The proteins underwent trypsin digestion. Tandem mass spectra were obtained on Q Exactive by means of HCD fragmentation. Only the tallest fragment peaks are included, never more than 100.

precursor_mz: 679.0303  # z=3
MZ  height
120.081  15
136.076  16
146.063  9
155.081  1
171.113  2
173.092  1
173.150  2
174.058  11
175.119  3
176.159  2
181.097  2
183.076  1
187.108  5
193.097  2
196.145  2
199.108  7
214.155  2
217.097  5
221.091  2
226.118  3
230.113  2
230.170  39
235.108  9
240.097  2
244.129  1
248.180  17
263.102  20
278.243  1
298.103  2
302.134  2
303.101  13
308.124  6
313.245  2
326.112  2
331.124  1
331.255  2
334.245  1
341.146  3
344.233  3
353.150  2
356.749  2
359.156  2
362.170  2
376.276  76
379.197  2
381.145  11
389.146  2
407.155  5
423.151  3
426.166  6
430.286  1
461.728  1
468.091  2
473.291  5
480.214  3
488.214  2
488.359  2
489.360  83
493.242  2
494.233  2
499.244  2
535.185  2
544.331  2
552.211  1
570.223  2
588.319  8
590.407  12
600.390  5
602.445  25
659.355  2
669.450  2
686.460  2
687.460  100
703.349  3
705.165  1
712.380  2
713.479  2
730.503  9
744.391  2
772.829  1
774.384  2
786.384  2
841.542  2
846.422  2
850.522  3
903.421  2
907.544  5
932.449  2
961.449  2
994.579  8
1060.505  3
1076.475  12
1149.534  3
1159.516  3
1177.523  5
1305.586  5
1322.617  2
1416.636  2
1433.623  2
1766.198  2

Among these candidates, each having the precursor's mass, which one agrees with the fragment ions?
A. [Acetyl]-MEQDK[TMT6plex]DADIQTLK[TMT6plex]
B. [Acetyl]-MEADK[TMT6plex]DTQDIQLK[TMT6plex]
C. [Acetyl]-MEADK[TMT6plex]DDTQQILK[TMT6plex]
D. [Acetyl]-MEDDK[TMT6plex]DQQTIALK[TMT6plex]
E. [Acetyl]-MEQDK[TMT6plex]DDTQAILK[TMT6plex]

The answer is C, [Acetyl]-MEADK[TMT6plex]DDTQQILK[TMT6plex].

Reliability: 0.99
Fragment annotation: 146.063 -> a1, 174.058 -> b1, 230.170 -> whole tag, 303.101 -> b2, 376.276 -> y1, 489.360 -> y2, 544.331 -> internal ADK[TMT6plex], 588.319 -> internal DK[TMT6plex]D, 602.445 -> y3, 659.355 -> internal ADK[TMT6plex]D, 703.349 -> internal DK[TMT6plex]DD, 713.479 -> y4-17, 730.503 -> y4, 841.542 -> y5-17, 846.422 -> b5, 961.449 -> b6, 1076.475 -> b7, 1149.534 -> a8, 1159.516 -> b8-18, 1177.523 -> b8, 1305.586 -> b9